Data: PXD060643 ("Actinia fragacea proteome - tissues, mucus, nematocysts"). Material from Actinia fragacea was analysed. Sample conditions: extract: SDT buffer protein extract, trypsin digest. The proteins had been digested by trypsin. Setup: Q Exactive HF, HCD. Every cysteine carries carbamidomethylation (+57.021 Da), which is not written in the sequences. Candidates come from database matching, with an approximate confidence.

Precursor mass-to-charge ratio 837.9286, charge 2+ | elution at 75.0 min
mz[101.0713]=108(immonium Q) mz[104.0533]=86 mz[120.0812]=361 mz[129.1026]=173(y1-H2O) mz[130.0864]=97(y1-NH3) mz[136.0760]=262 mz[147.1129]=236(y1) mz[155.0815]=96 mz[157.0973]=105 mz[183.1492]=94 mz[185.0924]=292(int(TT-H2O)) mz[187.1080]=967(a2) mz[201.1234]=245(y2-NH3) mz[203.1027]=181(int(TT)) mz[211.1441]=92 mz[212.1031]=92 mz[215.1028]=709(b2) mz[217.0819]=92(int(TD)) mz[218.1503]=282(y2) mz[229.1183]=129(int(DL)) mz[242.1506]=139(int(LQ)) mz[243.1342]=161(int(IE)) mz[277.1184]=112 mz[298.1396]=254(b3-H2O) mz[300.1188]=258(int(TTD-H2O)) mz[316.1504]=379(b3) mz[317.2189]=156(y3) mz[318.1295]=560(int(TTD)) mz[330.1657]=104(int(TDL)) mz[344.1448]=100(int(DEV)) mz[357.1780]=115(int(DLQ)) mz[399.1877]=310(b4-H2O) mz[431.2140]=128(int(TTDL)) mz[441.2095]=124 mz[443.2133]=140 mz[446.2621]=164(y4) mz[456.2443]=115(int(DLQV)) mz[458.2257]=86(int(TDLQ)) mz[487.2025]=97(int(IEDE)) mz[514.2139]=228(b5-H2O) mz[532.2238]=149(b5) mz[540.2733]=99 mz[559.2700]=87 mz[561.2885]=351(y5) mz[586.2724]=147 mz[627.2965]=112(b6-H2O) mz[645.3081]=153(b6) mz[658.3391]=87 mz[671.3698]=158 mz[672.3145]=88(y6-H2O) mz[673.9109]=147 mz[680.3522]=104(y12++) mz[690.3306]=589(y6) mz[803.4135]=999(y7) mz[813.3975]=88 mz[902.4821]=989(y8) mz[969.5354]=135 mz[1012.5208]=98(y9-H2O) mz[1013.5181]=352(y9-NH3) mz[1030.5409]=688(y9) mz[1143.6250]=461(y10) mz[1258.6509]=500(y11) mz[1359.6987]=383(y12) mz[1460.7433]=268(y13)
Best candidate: DVTTDLQVIEDEVAK
How sure: 0.99
Not ruled out: none found
Modified residues: none; Molecular formula: C71H119N17O29; Calculated monoisotopic mass: 1673.8360 Da; Precursor mass error: +4.0 ppm; Share of listed intensity explained: 84%; Backbone bonds with an ion: 13 of 14; Source protein: Nesprin-1-like (LOC116308019, A0A6P8J3K3); Observed mass: 1673.843 Da